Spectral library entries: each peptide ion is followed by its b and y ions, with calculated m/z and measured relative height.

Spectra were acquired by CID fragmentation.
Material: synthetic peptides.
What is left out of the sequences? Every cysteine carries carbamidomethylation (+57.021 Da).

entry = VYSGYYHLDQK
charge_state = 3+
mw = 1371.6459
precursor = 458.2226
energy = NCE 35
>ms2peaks
263.139[11] = b2+
275.171[5] = y2+
512.248[3] = y8++
549.748[5] = b9++
555.764[100] = y9++
637.296[17] = y10++
END

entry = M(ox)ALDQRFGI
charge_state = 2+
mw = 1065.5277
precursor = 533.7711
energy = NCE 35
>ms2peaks
189.123[4] = y2+
219.080[27] = b2+
332.164[37] = b3+
336.192[13] = y3+
366.179[4] = b6++
424.735[10] = y7++
439.713[18] = b7++
447.191[32] = b4+
460.253[5] = y8++
468.224[51] = b8++
492.293[35] = y4+
575.249[8] = b5+
620.352[54] = y5+
731.350[18] = b6+
735.378[100] = y6+
848.462[63] = y7+
878.419[10] = b7+
919.500[6] = y8+
935.440[8] = b8+
END

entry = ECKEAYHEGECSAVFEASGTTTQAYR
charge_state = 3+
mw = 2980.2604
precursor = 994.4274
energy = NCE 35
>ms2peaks
338.182[5] = y2+
409.219[10] = y3+
418.175[2] = b3+
420.714[2] = y7++
449.225[2] = y8++
459.692[2] = b7++
492.741[3] = y9++
524.214[2] = b8++
528.259[4] = y10++
537.278[10] = y4+
547.218[3] = b4+
552.724[3] = b9++
618.255[8] = b5+
638.326[19] = y5+
666.315[3] = y12++
697.261[6] = b11++
739.373[41] = y6+
740.777[15] = b12++
751.368[4] = y14++
776.296[13] = b13++
781.319[5] = b6+
794.884[4] = y15++
825.830[37] = b14++
840.421[34] = y7+
874.899[8] = y16++
897.442[100] = y8+
899.364[41] = b15++
918.377[1] = b7+
939.420[10] = y17++
963.885[65] = b16++
967.931[49] = y18++
984.474[99] = y9+
999.404[2] = b17++
1032.452[6] = y19++
1042.920[53] = b18++
1047.420[9] = b8+
1055.512[71] = y10+
1071.431[23] = b19++
1100.982[12] = y20++
1104.442[13] = b9+
1121.954[23] = b20++
1172.478[15] = b21++
1182.514[8] = y21++
1184.554[35] = y11+
1218.032[9] = y22++
1223.002[9] = b22++
1233.484[14] = b10+
1282.553[10] = y23++
1287.031[22] = b23++
1322.550[12] = b24++
1331.623[54] = y12+
1346.601[5] = y24++
1404.082[19] = b25++
1426.616[5] = y25++
1430.691[10] = y13+
1501.728[5] = y14+
1551.584[2] = b13+
1588.760[1] = y15+
1650.652[3] = b14+
END

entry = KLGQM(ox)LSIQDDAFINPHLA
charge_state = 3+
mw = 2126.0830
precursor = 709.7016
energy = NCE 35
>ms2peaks
242.186[4] = b2+
276.150[1] = y5++
299.208[2] = b3+
332.692[3] = y6++
340.198[36] = y3+
387.713[2] = b7++
406.227[7] = y7++
427.266[4] = b4+
437.251[52] = y4+
441.745[2] = y8++
444.255[3] = b8++
499.259[5] = y9++
508.284[13] = b9++
551.294[95] = y5+
556.772[5] = y10++
565.797[11] = b10++
574.302[6] = b5+
620.801[19] = y11++
623.311[29] = b11++
658.829[51] = b12++
664.378[100] = y6+
677.344[13] = y12++
687.386[27] = b6+
720.859[2] = y13++
732.364[47] = b13++
774.418[20] = b7+
777.402[5] = y14++
788.906[90] = b14++
811.446[68] = y7+
845.927[81] = b15++
850.919[4] = y15++
882.483[16] = y8+
887.502[22] = b8+
894.453[4] = b16++
914.949[4] = y16++
943.459[8] = y17++
962.983[7] = b17++
997.510[7] = y9+
1000.001[14] = y18++
1015.560[7] = b9+
1019.525[6] = b18++
1112.537[11] = y10+
1130.587[2] = b10+
1240.596[3] = y11+
1245.614[1] = b11+
1316.651[4] = b12+
END

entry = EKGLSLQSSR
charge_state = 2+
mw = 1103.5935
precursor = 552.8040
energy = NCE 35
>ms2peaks
258.145[8] = b2+
349.183[23] = y3+
428.250[8] = b4+
477.242[23] = y4+
488.283[38] = y9++
590.326[23] = y5+
677.358[62] = y6+
790.442[15] = y7+
843.457[8] = b8+
847.463[100] = y8+
END

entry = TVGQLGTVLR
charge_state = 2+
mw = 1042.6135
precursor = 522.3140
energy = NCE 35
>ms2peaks
175.119[8] = y1+
201.123[29] = b2+
258.145[3] = b3+
288.203[9] = y2+
329.716[1] = y6++
386.203[9] = b4+
387.271[8] = y3+
393.745[3] = y7++
422.256[10] = y8++
471.790[6] = y9++
488.319[12] = y4+
499.287[29] = b5+
545.341[62] = y5+
556.309[2] = b6+
657.357[2] = b7+
658.425[33] = y6+
756.425[2] = b8+
786.483[6] = y7+
843.505[100] = y8+
869.509[4] = b9+
END